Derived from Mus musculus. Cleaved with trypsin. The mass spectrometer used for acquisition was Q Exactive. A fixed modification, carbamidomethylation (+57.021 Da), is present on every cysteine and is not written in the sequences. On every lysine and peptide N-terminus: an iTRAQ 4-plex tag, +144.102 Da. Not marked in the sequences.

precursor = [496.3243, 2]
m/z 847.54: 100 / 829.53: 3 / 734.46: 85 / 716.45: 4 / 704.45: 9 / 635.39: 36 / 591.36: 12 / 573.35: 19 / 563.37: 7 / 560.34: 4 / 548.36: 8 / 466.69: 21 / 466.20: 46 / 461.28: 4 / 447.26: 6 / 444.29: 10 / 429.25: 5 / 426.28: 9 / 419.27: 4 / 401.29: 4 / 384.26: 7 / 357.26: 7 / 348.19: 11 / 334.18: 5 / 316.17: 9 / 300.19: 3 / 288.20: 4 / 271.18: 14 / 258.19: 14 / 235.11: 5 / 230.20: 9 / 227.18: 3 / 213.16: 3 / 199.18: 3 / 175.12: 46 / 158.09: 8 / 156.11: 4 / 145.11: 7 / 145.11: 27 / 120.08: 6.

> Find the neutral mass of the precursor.
Mass (neutral) 990.634 Da, computed as (m/z − 1.00728) × 2.

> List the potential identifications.
#1 IVSFLLR (prob. 0.99)

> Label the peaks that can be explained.
120.08,Imm-F
145.11,tag ion
158.09,y(1)-NH3
175.12,y(1)
199.18,internal LL-CO
227.18,internal LL
230.20,a(1)
235.11,internal SF
258.19,b(1)
271.18,y(2)-NH3
288.20,y(2)
316.17,internal VSF-H2O
334.18,internal VSF
348.19,internal SFL
357.26,b(2)
384.26,y(3)-NH3
401.29,y(3)
426.28,b(3)-H2O
444.29,b(3)
447.26,internal VSFL
461.28,internal SFLL
548.36,y(4)
563.37,a(4)
573.35,b(4)-H2O
591.36,b(4)
635.39,y(5)
704.45,b(5)
716.45,y(6)-H2O
734.46,y(6)

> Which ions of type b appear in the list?
b1, b2, b3, b4 and b5.

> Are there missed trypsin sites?
None.

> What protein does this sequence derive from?
Ankyrin repeat domain-containing protein 22 (Ankrd22, Q9D3J5), residues 55 to 61.

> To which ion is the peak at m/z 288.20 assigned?
Identity of m/z 288.20: y(2) - the last 2 residues (LR), charge 1+.